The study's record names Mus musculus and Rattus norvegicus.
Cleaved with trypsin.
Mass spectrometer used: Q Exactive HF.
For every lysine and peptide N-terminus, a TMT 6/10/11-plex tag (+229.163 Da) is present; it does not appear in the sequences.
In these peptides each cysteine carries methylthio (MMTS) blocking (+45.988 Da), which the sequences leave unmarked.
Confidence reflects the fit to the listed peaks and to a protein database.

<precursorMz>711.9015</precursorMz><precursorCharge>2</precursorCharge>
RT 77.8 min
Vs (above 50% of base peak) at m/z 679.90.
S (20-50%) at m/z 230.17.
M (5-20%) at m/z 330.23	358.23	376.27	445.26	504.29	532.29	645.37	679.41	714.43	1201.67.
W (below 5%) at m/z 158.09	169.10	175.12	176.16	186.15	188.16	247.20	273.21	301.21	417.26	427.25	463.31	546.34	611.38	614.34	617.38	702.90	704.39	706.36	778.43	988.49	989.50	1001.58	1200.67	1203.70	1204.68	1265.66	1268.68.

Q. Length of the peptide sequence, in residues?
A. 9 residues in total.

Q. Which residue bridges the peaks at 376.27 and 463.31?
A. The spacing comes out at 87.04. That corresponds to serine (S), residue mass 87.03.

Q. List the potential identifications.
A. QSSLPAM[+15.9949]SK (very high)

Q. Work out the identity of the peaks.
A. {"y1": 376.27, "y2": 463.31, "y5": 778.43, "b1": 358.23, "b2": 445.26, "b3": 532.29, "b4": 645.37, "y3-CH4SO": 546.34, "y5-CH4SO": 714.43, "y8-CH4SO": 1001.58, "b2-H2O": 427.25, "a1": 330.23, "a2": 417.26, "a3": 504.29, "a4": 617.38, "parent-CH4SO++": 679.90, "parent-H2O++": 702.90, "intact tag": 230.17}

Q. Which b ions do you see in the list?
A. b1, b2, b3 and b4.

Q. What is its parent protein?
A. Protein wntless homolog (Wls, Q6DID7, Mus musculus), residues 411 to 419 (other genes whose proteins hold it: 2).